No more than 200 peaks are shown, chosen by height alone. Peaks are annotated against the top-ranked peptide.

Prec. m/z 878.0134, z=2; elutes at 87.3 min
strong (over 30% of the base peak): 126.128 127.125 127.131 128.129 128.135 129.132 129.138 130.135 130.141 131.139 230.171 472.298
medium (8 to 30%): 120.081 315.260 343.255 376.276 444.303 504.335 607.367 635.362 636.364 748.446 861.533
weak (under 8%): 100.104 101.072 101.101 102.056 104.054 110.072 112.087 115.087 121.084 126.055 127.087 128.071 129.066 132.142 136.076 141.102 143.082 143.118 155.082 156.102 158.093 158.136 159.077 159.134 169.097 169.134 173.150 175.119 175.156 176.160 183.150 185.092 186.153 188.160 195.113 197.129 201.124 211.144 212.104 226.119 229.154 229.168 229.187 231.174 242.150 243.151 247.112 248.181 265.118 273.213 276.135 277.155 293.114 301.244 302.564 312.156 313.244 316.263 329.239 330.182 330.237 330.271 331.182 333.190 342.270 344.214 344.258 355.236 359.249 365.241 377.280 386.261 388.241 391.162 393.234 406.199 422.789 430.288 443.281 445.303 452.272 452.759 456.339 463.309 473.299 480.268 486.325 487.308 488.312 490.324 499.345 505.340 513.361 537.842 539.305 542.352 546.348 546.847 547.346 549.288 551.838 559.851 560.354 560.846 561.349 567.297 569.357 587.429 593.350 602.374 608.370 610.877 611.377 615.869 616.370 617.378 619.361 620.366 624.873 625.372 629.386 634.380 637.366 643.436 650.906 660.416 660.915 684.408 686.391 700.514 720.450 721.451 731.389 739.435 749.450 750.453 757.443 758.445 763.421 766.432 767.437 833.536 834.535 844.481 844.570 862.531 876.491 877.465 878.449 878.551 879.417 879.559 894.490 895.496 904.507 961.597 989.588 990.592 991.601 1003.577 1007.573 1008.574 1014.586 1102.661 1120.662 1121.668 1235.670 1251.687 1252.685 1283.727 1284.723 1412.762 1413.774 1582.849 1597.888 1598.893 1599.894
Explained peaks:
376.276	y1
504.335	y2
619.361	y3
766.432	y4
894.490	y5
1007.573	y6
1120.662	y7
1283.727	y8
1412.762	y9
343.255	b1
472.298	b2
635.362	b3
748.446	b4
861.533	b5
989.588	b6
1251.687	b8
359.249	y1-NH3
486.325	y2-H2O
487.308	y2-NH3
315.260	a1
444.303	a2
607.367	a3
720.450	a4
833.536	a5
961.597	a6
242.150	int(LQ)
265.118	int(EY-CO)
276.135	int(QF)
277.155	int(YL)
293.114	int(EY)
355.236	int(LLQ)
391.162	int(QFD)
406.199	int(EYL)
101.072	immonium Q
102.056	immonium E
120.081	immonium F
136.076	immonium Y
230.171	intact tag
126.128	reporter ion
127.125	reporter ion
127.131	reporter ion
128.129	reporter ion
128.135	reporter ion
129.132	reporter ion
129.138	reporter ion
130.135	reporter ion
130.141	reporter ion
131.139	reporter ion
121.084	immonium F isotope
132.142	reporter ion isotope
231.174	intact tag isotope
243.151	int(LQ) isotope
316.263	a1 isotope
344.258	b1 isotope
377.280	y1 isotope
445.303	a2 isotope
473.299	b2 isotope
488.312	y2-NH3 isotope
505.340	y2 isotope
608.370	a3 isotope
620.366	y3 isotope
636.364	b3 isotope
637.366	b3 2nd isotope
721.451	a4 isotope
749.450	b4 isotope
750.453	b4 2nd isotope
767.437	y4 isotope
834.535	a5 isotope
862.531	b5 isotope
895.496	y5 isotope
990.592	b6 isotope
991.601	b6 2nd isotope
1008.574	y6 isotope
1121.668	y7 isotope
1252.685	b8 isotope
1284.723	y8 isotope
1413.774	y9 isotope
Proposed peptides:
1) (+229.16)-LEYLLQFDQK(+229.16)	0.99
PTMs: a TMT 6/10/11-plex tag on the N-terminus and a TMT 6/10/11-plex tag on K10
Formula: C77[13C]8H133N15[15N]2O22
Theoretical neutral mass: 1754.0020 Da
Precursor error: +5.8 ppm
Share of listed intensity explained: 82%
Bond coverage: 9 of 9
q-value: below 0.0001
From protein: FYVE and coiled-coil domain-containing protein 1 (Fyco1, Q8VDC1)
Stretches of unproven order: none

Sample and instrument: The sample is from Mus musculus. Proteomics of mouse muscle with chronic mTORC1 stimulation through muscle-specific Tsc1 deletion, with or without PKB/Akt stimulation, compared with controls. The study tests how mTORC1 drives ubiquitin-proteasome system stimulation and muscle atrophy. Sample details: material: skeletal muscle. Digestion: trypsin. The peptides were measured on Q Exactive HF.